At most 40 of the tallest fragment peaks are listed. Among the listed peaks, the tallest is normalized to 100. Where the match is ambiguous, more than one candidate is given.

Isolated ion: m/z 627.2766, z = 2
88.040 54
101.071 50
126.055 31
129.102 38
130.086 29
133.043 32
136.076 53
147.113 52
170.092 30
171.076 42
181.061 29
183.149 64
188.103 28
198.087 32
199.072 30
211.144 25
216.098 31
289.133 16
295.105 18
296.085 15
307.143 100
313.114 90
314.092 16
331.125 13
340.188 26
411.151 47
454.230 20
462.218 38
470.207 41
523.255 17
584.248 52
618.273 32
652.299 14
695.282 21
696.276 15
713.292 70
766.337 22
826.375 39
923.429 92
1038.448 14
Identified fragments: 88.040 (Imm-D), 101.071 (a1), 129.102 (y1-H2O), 130.086 (y1-NH3), 133.043 (Imm-C(cam)), 136.076 (Imm-Y), 147.113 (y1), 183.149 (int(PL-CO)), 188.103 (a2), 198.087 (b2-H2O), 199.072 (b2-NH3), 211.144 (int(PL)), 216.098 (b2), 289.133 (y2-H2O), 307.143 (y2), 313.114 (b3-H2O), 331.125 (b3), 340.188 (int(PLE)), 411.151 (b4-NH3), 454.230 (int(PLEN)), 462.218 (y7^2), 470.207 (y3), 523.255 (b5-H2O), 584.248 (y4), 618.273 (parent-H2O^2), 652.299 (b6-H2O), 695.282 (y5-H2O), 713.292 (y5), 766.337 (b7-H2O), 826.375 (y6), 923.429 (y7), 1038.448 (y8)
Match: QSDPLENYC[Carbamidomethyl]K
Estimated probability: 99%
Elemental formula: C52H80N14O20S; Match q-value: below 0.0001; Measured neutral mass: 1252.539 Da

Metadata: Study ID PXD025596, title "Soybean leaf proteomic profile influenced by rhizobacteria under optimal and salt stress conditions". Origin (species): Glycine max. Experimental condition: material: leaf; setting: growth chamber, vermiculite; time: 28 days after planting. The protease here was trypsin. Analysis was carried out on Q Exactive HF.